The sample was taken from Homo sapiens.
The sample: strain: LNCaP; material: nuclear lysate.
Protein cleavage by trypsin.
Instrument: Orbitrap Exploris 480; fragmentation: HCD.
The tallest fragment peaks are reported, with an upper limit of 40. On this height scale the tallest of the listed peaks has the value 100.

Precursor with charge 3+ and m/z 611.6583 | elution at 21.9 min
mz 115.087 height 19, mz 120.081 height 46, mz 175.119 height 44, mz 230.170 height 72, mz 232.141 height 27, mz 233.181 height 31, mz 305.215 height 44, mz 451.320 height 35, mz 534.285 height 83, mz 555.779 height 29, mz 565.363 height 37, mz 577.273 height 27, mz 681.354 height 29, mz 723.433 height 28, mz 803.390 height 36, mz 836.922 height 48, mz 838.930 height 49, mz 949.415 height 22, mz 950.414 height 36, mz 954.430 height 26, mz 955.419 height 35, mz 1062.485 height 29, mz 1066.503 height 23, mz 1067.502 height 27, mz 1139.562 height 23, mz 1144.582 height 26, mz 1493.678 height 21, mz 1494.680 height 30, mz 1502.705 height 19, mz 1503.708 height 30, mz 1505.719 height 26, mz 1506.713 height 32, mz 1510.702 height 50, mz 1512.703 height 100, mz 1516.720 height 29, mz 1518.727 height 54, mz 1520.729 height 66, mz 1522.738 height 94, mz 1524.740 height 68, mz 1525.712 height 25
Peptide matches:
  (+304.21)-GGDFTRGDGTGGK(+304.21) [85%]
PTMs: a TMTpro tag on the N-terminus and a TMTpro tag on K13 | Formula: C65[13C]14H127N19[15N]4O26 | Precursor mass error: -7.8 ppm | Protein match: Peptidyl-prolyl cis-trans isomerase B (PPIB, P23284) | Residues: 104-116 | Observed mass: 1831.953 Da | Order not shown by the fragments: G1-D3, T5-D8, G9-T10
Fragment annotation:
120.081 → imm F
305.215 → whole tag
451.320 → y1
534.285 → b3
555.779 → b8++
565.363 → y3
681.354 → b4
723.433 → y5